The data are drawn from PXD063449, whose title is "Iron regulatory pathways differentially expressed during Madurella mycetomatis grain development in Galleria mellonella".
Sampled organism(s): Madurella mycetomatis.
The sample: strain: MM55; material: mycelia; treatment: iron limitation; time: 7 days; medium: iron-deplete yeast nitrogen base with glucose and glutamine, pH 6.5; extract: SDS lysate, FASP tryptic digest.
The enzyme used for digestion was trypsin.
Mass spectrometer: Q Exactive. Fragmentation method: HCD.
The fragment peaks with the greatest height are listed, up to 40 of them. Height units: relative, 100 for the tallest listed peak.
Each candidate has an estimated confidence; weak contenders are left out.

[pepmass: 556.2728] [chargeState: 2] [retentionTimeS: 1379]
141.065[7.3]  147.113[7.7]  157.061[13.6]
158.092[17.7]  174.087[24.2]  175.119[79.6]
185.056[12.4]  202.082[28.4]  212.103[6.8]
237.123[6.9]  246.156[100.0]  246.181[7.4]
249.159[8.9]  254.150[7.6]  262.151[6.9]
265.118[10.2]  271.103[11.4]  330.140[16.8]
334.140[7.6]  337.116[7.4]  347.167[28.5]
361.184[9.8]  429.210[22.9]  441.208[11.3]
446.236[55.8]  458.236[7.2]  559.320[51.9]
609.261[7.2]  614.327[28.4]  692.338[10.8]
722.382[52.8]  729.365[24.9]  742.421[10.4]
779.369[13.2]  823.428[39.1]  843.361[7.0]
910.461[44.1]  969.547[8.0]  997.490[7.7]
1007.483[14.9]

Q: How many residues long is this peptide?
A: The peptide is 10 residues long.

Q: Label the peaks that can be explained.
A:
m/z 175.119: y1
m/z 446.236: y4
m/z 722.382: y6
m/z 559.320: y5
m/z 910.461: y8
m/z 823.428: y7
m/z 347.167: y3
m/z 202.082: b2
m/z 174.087: a2
m/z 429.210: y4-NH3
m/z 158.092: y1-NH3
m/z 330.140: y3-NH3
m/z 185.056: b2-NH3
m/z 271.103: b3-H2O
m/z 265.118: internal TY
m/z 997.490: y9
m/z 237.123: internal TY-CO

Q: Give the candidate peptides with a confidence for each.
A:
#1 NSSTYIVGDR: firm

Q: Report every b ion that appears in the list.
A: b2.

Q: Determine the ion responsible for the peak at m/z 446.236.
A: The identity of the m/z 446.236 peak is y4: the last 4 residues (VGDR), charge 1+.